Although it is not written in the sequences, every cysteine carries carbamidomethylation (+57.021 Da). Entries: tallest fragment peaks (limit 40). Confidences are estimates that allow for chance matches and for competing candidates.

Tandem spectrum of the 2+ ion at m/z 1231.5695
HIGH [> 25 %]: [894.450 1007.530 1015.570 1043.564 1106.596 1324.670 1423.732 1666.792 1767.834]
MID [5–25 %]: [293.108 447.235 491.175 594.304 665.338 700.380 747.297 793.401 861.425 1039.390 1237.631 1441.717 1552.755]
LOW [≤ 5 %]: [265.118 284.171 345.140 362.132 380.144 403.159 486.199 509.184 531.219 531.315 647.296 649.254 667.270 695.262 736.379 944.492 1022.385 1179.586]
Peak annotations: 284.171 is y2 | 447.235 is y3 | 594.304 is y4 | 665.338 is y5 | 736.379 is y6 | 793.401 is y7 | 894.450 is y8 | 1007.530 is y9 | 1106.596 is y10 | 1237.631 is y11 | 1324.670 is y12 | 1423.732 is y13 | 1552.755 is y14 | 293.108 is b2 | 380.144 is b3 | 509.184 is b4 | 695.262 is b5 | 1039.390 is b8 | 362.132 is b3-H2O | 491.175 is b4-H2O | 1022.385 is b8-NH3 | 265.118 is a2 | 667.270 is a5 | 345.140 is TNE internal | 403.159 is SEW internal | 531.219 is EWTN internal
Rank 1: YESEWTNEVSMVLTGAAFYHK [almost certain]
Monoisotopic mass: 2461.1260 Da | Matched intensity: 68% | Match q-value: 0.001 | Source protein: Exostosin-2 (EXT2, Q93063) | Order not shown by the fragments: Y1-E2, T6-N7, H20-K21

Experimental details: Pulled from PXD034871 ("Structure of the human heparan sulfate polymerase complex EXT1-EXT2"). The sample was taken from Homo sapiens. Quality control of a purified recombinant human EXT1-EXT2 heparan sulfate polymerase complex, secreted from FreeStyle 293-F cells, before cryo-EM structure determination. A single proteomic run of the purified protein was made to confirm its composition. The sample: strain: FreeStyle 293-F; material: purified recombinant protein complex (EXT1-EXT2); genotype: co-expression of N-terminally truncated EXT1 and EXT2 (His-tagged, secreted); extract: in-gel trypsin digest. Cleaved with trypsin. Data acquired on Q Exactive.